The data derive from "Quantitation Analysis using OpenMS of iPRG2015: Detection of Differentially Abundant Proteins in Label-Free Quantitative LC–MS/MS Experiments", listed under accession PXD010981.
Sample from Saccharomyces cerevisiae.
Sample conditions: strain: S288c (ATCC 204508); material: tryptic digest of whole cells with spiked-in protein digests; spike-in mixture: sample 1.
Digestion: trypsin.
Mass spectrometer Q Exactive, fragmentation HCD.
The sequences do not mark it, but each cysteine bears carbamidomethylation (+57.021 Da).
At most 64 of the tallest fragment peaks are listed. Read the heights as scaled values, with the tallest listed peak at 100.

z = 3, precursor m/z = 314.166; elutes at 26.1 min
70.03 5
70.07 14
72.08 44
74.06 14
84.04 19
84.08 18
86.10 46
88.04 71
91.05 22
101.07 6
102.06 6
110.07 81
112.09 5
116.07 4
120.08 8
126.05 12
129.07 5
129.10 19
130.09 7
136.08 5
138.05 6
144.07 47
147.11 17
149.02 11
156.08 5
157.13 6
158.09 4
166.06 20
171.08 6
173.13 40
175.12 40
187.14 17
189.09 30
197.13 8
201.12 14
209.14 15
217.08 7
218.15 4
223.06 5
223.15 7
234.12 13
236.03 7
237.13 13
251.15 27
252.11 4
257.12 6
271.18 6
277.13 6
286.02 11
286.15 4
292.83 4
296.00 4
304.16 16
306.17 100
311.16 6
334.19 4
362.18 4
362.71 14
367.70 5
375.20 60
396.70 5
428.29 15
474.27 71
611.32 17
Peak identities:
  175.12 y(1)
  304.16 y(2)
  375.20 y(3)
  474.27 y(4)
  611.32 y(5)
  306.17 y(5) 2+
  362.71 y(6) 2+
  217.08 b(2)
  158.09 y(1)-NH3
  286.15 y(2)-H2O
  88.04 a(1)
  189.09 a(2)
  209.14 internal-HV-CO
  223.15 internal-IH-CO
  237.13 internal-HV
  251.15 internal-IH
  72.08 immonium V
  74.06 immonium T
  84.04 immonium E-H2O
  86.10 immonium L/I
  102.06 immonium E
  110.07 immonium H
  112.09 immonium R-NH3
Peptide call: DTIHVAER (firm, 99%)
Modifications: none | Molecular formula: C39H65N13O14 | Calculated monoisotopic mass: 939.4774 Da | Protein: Inorganic phosphate transporter PHO84 (PHO84, P25297) | Position in protein: 7-14 | Observed mass: 939.476 Da